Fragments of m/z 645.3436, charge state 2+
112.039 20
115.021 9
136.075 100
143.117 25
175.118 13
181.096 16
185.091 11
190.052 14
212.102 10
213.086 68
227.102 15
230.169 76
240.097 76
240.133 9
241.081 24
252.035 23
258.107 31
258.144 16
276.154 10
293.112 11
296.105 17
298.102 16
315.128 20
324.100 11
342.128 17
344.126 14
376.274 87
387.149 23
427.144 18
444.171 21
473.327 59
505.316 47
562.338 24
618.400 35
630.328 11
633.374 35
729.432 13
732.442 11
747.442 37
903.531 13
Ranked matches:
1) (ac)-SQEGVELEK(tmt): firm
Mods: acetylation on the N-terminus and a TMT 6/10/11-plex tag on K9; Calculated mass: 1288.6714 Da; Precursor error: +1.0 ppm; Explained intensity: 47%; Bond coverage: 7 of 8; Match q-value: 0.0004; Protein match: Shiftless antiviral inhibitor of ribosomal frameshifting protein (SHFL, Q9NUL5); Measured neutral mass: 1288.673 Da; Order taken from the database: S1-Q2
Interpreted peaks: intact tag at 230.169 | b2-H2O at 240.097 | b2-NH3 at 241.081 | b2 at 258.107 | int QEG at 315.128 | y1 at 376.274 | b3 at 387.149 | b4-NH3 at 427.144 | b4 at 444.171 | y2 at 505.316 | y3 at 618.400 | y4-H2O at 729.432 | y4 at 747.442 | y6 at 903.531

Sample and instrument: The sample analysed here came from Homo sapiens. Four biliary tract cancer cell lines were treated with the LAT1-specific inhibitor JPH203 to examine changes in protein expression and phosphorylation signalling. Treated and control samples of each cell line were labelled with tandem mass tags and analysed as whole proteome and as IMAC-enriched phosphoproteome, each labelled set split into several fractions. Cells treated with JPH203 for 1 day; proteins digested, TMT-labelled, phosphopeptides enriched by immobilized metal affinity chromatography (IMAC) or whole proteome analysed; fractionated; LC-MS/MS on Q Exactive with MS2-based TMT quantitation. Conditions of this sample: strain: KKU-100; material: biliary tract cancer cells; extract: whole proteome. The digest was prepared with trypsin. Measurements were performed with Q Exactive as the instrument.